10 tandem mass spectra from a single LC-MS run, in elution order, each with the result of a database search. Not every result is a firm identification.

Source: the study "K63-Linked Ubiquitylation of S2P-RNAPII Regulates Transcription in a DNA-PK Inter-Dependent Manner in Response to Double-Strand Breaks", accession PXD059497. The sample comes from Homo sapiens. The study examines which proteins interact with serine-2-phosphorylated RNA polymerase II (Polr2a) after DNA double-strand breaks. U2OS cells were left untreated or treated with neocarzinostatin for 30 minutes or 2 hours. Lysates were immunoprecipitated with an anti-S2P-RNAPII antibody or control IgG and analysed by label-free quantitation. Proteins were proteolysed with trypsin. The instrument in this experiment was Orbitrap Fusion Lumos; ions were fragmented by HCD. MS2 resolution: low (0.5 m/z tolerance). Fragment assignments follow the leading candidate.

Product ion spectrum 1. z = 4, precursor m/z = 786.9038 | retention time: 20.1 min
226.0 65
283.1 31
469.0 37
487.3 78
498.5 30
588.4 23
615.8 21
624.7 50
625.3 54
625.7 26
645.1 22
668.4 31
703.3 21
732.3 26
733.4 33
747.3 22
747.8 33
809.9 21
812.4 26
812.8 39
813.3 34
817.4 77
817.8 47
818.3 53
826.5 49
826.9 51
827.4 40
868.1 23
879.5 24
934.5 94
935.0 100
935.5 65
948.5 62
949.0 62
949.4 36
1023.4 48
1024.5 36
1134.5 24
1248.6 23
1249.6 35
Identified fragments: [(487.3, "y5"), (588.4, "y6"), (645.1, "y7"), (732.3, "y8"), (879.5, "y9"), (1023.4, "y11"), (1248.6, "y13"), (935.0, "y30(3+)"), (668.4, "b14(2+)"), (747.8, "b16(2+)"), (826.9, "b18(2+)"), (949.0, "b20(2+)"), (1134.5, "y12-NH3"), (1024.5, "y11+i")]
Rank 1: GRKPGGGRNPGTTVSAASPFPQGSFSGTPGSVK picked at isotope +1
Assignment confidence: medium
Other candidates: GRKPGGGRN(deam)PGTTVSAASPFPQGSFSGTPGSVK [very low]
Either deamidation, or the instrument picked a heavier isotope.
Neutral mass: 3143.586 Da (M+1 peak)

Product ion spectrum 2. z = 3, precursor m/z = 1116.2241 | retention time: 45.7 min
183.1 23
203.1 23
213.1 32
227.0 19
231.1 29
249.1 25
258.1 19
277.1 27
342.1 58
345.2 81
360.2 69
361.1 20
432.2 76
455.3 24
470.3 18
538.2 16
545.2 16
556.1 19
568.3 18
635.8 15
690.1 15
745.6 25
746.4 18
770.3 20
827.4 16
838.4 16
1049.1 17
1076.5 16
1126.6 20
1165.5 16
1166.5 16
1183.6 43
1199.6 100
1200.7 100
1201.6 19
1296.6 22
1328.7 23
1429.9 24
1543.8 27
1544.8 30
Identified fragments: [(345.2, "y3"), (432.2, "y4"), (545.2, "y5"), (745.6, "y7"), (1199.6, "y11"), (1328.7, "y12"), (1429.9, "y13"), (1543.8, "y14"), (231.1, "b2"), (1076.5, "y19-H2O(2+)"), (213.1, "b2-H2O"), (360.2, "b3-H2O"), (1544.8, "b13-NH3"), (203.1, "a2"), (1126.6, "y20-NH3(2+) or y20-H2O(2+)"), (361.1, "b3-H2O+i")]
Rank 1: ETFEPEDKTVKQEQINTEPLEDTVLSPTK picked at isotope +1
Assignment confidence: fairly high
Neutral mass: 3345.650 Da (M+1 peak)

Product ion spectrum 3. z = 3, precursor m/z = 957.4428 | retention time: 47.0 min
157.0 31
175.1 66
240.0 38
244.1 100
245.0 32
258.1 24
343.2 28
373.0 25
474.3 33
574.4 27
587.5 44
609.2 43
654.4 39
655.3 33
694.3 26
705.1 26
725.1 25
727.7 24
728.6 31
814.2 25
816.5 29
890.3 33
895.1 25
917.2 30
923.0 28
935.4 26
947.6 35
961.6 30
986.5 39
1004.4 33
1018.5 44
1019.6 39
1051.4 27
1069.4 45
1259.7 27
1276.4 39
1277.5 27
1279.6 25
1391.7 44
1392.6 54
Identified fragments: [(474.3, "y4"), (587.5, "y5"), (816.5, "y7"), (947.6, "y8"), (1018.5, "y9"), (1276.4, "y11"), (1391.7, "y12"), (258.1, "b2"), (373.0, "b3"), (694.3, "b6"), (1279.6, "b11"), (343.2, "y3-H2O"), (1259.7, "y11-NH3"), (935.4, "b8-H2O"), (1051.4, "b9-NH3"), (574.4, "y10(2+) or b10-H2O(2+)"), (1277.5, "y11+i")]
Rank 1: EKDSPHMQDPNQADEEAMTQIIRVS picked at isotope +1
Assignment confidence: high
Neutral mass: 2869.307 Da (M+1 peak)

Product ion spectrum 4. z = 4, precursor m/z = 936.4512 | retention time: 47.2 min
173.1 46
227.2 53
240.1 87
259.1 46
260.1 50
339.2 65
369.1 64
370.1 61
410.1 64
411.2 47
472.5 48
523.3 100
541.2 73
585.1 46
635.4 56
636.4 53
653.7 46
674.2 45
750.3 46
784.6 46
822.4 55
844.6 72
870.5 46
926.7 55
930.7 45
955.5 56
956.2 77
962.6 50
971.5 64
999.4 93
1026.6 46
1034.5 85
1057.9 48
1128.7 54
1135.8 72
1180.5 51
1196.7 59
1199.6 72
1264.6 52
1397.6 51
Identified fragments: [(635.4, "y5"), (1034.5, "y9"), (955.5, "y17(2+)"), (999.4, "y18(2+)"), (1199.6, "y22(2+) or b33(3+)")]
Rank 1: QQVALLMQMTAEESANSPVDTTPKHPSQSTVC(cam)QK picked at isotope +1
Assignment confidence: very low
Other candidates: Q(deam)QVALLMQMTAEESANSPVDTTPKHPSQSTVC(cam)QK [very low]
Either deamidation, or the instrument picked a heavier isotope.
Neutral mass: 3741.776 Da (M+1 peak)

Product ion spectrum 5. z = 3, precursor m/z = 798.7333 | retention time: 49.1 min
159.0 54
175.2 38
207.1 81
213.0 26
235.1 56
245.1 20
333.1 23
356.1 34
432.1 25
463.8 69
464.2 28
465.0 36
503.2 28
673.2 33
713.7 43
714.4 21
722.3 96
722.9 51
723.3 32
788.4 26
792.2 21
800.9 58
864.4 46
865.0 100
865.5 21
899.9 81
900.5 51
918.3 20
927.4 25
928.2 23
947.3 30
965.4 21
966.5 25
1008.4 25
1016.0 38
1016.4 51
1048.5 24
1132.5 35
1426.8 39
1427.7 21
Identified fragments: [(175.2, "y1"), (432.1, "y4"), (503.2, "y5"), (463.8, "y9(2+)"), (722.3, "y14(2+)"), (800.9, "y16(2+)"), (864.4, "y18(2+)"), (899.9, "y19(2+)"), (965.4, "y20(2+)"), (1016.0, "y21(2+)"), (235.1, "b2"), (1048.5, "b11"), (207.1, "a2"), (713.7, "y7 or y14-H2O(2+)")]
Rank 1: AYETMAGAGVPFSAN(deam)GRPLASGIR
Assignment confidence: fairly high
Precursor mass error: -0.7 ppm
Neutral mass: 2393.178 Da

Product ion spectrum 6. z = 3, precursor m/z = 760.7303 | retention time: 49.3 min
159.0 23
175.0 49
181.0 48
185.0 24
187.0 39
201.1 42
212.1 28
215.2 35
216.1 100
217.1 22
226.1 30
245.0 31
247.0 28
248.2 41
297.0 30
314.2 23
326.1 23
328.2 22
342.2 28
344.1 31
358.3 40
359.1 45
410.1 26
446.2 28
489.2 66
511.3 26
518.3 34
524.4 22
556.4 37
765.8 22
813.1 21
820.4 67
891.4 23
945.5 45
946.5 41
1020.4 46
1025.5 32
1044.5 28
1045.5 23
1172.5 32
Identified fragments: [(248.2, "y2"), (489.2, "y4"), (945.5, "y8"), (1044.5, "y9"), (216.1, "b2"), (518.3, "b10(2+)")]
Rank 1: SQPKAPPVDDAEVDELVLQTK picked at isotope +1
Assignment confidence: fairly high
Neutral mass: 2279.169 Da (M+1 peak)

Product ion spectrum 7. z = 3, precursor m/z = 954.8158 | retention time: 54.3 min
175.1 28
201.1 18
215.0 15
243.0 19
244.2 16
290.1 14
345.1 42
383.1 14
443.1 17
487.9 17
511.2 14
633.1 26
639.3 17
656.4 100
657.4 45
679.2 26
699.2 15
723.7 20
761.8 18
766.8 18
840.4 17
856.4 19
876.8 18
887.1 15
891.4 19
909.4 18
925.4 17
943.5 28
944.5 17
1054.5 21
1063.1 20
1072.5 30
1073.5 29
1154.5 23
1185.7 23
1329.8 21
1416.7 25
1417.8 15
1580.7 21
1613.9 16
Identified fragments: [(175.1, "y1"), (656.4, "y6"), (856.4, "y8"), (943.5, "y9"), (1072.5, "y10"), (1185.7, "y11"), (1329.8, "y13"), (1416.7, "y14"), (840.4, "b7"), (1154.5, "b11"), (723.7, "b13(2+)"), (766.8, "b14(2+)"), (443.1, "y4-NH3"), (639.3, "y6-NH3"), (1054.5, "y10-H2O"), (345.1, "b3 or y3"), (925.4, "y9-H2O or a8"), (657.4, "y6+i"), (944.5, "y9+i"), (1417.8, "y14+i")]
Rank 1: KTDKYGFLGGSQYSGSLESSIPVDVAR picked at isotope +1
Assignment confidence: fairly high
Neutral mass: 2861.426 Da (M+1 peak)

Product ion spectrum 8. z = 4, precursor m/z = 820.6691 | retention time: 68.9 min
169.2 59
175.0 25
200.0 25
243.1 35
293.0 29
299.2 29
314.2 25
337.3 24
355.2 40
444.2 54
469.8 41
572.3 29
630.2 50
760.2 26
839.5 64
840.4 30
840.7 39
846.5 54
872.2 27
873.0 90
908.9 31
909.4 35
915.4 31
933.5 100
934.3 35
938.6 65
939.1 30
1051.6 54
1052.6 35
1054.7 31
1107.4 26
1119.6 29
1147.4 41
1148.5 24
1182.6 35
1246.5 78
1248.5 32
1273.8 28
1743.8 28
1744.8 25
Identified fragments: none
Rank 1: unidentified
Neutral mass: 3278.647 Da

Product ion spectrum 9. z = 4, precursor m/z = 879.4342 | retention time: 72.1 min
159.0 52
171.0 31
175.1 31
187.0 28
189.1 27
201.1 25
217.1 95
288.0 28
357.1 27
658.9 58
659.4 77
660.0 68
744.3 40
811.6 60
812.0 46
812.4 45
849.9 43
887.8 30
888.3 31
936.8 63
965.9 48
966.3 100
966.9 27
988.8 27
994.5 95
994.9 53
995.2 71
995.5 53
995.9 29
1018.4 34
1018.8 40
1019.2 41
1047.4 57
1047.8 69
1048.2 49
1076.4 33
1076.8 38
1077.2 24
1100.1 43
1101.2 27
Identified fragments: [(175.1, "y1"), (658.9, "y12(2+)"), (994.5, "y18(2+)"), (744.3, "y20(3+)"), (811.6, "y22(3+)"), (849.9, "y23(3+)"), (936.8, "y25(3+)"), (965.9, "y26(3+)"), (1018.4, "y28(3+)"), (1047.4, "y29(3+)"), (1076.4, "y30(3+)"), (217.1, "b2"), (288.0, "b3"), (966.3, "b28(3+)"), (357.1, "b4-H2O"), (189.1, "a2 or y3(2+)"), (887.8, "y24(3+) or y7")]
Rank 1: TDASSASSFLDSDELERTGIDLGTTGRLQLMAR picked at isotope +1
Assignment confidence: fairly high
Neutral mass: 3513.708 Da (M+1 peak)

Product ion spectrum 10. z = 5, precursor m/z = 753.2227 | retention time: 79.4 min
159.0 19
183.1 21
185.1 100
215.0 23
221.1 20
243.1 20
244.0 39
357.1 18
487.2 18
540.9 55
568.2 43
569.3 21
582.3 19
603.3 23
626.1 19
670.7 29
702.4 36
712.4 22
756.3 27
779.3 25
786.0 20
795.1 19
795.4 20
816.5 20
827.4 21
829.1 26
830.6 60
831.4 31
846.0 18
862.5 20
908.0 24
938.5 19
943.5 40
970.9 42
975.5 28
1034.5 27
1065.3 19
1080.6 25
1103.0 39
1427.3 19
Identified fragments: [(603.3, "y5"), (702.4, "y6"), (830.6, "y7"), (943.5, "y8"), (1080.6, "y9"), (540.9, "y9(2+)"), (970.9, "y17(2+)"), (1034.5, "y18(2+)"), (795.1, "y21(3+)"), (1103.0, "y29(3+)"), (185.1, "a2"), (831.4, "y7+i")]
Rank 1: VLNELTQLKQLVDAQKENSVSITEHLQVITTLR picked at isotope +1
Assignment confidence: fairly high
Neutral mass: 3761.077 Da (M+1 peak)